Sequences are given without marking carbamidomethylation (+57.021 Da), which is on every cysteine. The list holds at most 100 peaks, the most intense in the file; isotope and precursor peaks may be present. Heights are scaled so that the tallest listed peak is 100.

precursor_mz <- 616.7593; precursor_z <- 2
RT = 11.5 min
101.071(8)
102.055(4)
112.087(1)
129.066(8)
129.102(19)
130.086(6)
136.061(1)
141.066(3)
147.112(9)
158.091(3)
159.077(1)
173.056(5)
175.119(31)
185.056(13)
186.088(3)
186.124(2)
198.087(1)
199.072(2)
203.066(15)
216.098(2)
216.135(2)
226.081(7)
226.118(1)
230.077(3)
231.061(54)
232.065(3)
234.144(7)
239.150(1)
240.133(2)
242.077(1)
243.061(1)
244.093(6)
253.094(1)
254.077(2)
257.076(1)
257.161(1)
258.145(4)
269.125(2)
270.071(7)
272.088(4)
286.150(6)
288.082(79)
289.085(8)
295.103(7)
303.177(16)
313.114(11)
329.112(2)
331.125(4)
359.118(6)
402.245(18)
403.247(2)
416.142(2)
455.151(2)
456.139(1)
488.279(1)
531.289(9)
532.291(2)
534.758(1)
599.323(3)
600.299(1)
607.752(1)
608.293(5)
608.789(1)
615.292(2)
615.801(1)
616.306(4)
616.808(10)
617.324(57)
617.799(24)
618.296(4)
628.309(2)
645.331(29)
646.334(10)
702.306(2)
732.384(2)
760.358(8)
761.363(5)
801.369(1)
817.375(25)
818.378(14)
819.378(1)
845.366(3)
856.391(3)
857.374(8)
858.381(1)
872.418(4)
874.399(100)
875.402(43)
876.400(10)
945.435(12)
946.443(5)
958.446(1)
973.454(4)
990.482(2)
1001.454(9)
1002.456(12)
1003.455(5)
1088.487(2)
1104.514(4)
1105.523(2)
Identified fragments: y1 +R = 175.119; y2 +Q = 303.177; y3 +V = 402.245; y4 +E = 531.289; y5 +N = 645.331; y6 +D = 760.358; y7 +G = 817.375; y8 +G = 874.399; y9 +A = 945.435; y10 +G = 1002.456; b2 +DD = 231.061; b3 +G = 288.082; b4 +A = 359.118; b5 +G = 416.142; y1-NH3 = 158.091; y2-NH3 = 286.150; y5-NH3 = 628.309; y8-H2O = 856.391; y8-NH3 = 857.374; b3-H2O = 270.071; b6-H2O = 455.151; a2 = 203.066; a4 = 331.125; precursor-H2O++ = 607.752; internal-GA = 129.066; internal-DG = 173.056; internal-GAG = 186.088; internal-NE-CO = 216.098; internal-NE-H2O = 226.081; internal-DN = 230.077; internal-NE = 244.093; immonium Q = 101.071; immonium E = 102.055; immonium R-NH3 = 112.087; b2 M+1 = 232.065; b3 M+1 = 289.085; y3 M+1 = 403.247; y4 M+1 = 532.291; y5 M+1 = 646.334; y6 M+1 = 761.363; y7 M+1 = 818.378; y7 M+2 = 819.378; y8-NH3 M+1 = 858.381; y8 M+1 = 875.402; y8 M+2 = 876.400; y9 M+1 = 946.443; y10 M+1 = 1003.455
Possible identities:
  DDGAGGDNEVQR [very strong]
Mods: none | Elemental formula: C46H73N17O23 | Calculated monoisotopic mass: 1231.5065 Da | Cleavages seen: 10 of 11 | Protein: 26S proteasome regulatory subunit 7 (PSMC2, P35998) | Protein positions: 286-297 | Species: Homo sapiens | Observed mass: 1231.504 Da | Residues whose order the peaks leave open: none

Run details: Material from Homo sapiens was analysed. Sample conditions: run type: fraction series; strain: HCCLM3; material: cells; health: hepatocellular carcinoma; method: Q Exactive, data-dependent LC-MS/MS. These are HCD spectra.